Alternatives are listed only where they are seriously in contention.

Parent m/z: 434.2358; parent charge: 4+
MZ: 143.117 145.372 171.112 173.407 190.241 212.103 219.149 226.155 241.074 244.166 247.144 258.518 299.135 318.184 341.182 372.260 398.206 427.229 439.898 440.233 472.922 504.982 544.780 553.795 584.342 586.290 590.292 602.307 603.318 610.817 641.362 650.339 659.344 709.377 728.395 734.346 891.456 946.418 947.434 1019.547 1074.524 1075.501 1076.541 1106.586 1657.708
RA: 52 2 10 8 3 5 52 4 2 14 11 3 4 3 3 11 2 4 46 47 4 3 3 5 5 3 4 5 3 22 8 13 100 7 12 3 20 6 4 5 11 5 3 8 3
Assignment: AVFVPNSKYSGPDKPK
Conf.: confident, 99%
Mods: none
Molecular formula: C80H124N20O23
Calculated monoisotopic mass: 1732.9148 Da
Precursor mass error: -0.4 ppm
Source protein: Bacterial extracellular solute-binding protein (FEAC_09250, A0A0D8FVB3)
Organism: Ferrimicrobium acidiphilum
Precursor neutral mass: 1732.914 Da
Stretches of unproven order: A1-V2, P12-D13, P15-K16
Peak assignments:
y2: 244.166
y3: 372.260
y5: 584.342
y6: 641.362
y7: 728.395
y8: 891.456
y9: 1019.547
y10: 1106.586
y10^2: 553.795
y11^2: 610.817
y12^2: 659.344
y12^3: 439.898
y13^3: 472.922
b2: 171.112
b3: 318.184
y2-H2O: 226.155
y11-NH3^2: 602.307
y12-H2O^2: 650.339
b10-NH3: 1076.541
a2: 143.117
internal PN: 212.103
internal VF-CO: 219.149
internal VF: 247.144
internal PNS: 299.135
internal PDK: 341.182
internal VPNS: 398.206
internal PNSK: 427.229
internal PNSKY: 590.292
y12^3 isotope: 440.233

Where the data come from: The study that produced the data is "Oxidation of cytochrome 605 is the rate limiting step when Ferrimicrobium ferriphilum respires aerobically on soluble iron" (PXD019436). Species of origin: Ferrimicrobium acidiphilum DSM 19497. Recorded for this sample: strain: DSM 19497; material: cells. Proteolytic enzyme: trypsin. Instrument: Orbitrap Fusion (fragmentation by HCD).